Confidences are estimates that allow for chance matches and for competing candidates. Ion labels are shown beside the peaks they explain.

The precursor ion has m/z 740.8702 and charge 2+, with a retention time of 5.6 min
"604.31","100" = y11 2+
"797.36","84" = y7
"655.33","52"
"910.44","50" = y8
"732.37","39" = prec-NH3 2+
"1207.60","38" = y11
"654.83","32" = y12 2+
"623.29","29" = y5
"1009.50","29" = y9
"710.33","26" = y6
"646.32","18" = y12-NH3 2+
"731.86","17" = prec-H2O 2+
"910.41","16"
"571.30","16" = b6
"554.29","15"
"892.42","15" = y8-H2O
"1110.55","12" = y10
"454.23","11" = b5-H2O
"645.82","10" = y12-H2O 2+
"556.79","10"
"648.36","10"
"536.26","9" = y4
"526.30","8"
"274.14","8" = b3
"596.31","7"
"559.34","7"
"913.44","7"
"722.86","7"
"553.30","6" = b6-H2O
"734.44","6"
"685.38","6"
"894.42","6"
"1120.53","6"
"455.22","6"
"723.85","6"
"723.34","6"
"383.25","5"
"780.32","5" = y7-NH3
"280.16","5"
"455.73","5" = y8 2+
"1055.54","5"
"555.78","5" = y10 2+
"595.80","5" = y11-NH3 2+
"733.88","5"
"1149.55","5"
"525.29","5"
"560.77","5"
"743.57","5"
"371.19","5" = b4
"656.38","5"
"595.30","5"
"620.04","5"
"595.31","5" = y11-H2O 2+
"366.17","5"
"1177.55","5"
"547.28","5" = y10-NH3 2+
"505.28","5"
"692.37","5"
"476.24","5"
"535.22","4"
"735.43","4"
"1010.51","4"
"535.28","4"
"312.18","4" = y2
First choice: TATPTVLSSSHSHR
Assignment confidence: almost certain
Explained intensity: 68%
Precursor neutral mass: 1479.726 Da
Order taken from the database: T1-A2, H11-S12, H13-R14

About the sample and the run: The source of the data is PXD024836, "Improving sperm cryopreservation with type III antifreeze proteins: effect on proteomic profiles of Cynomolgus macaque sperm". Sample conditions: organism: Macaca fascicularis; material: sperm. Proteins were subjected to digestion with trypsin. What were the spectra measured on? timsTOF Pro.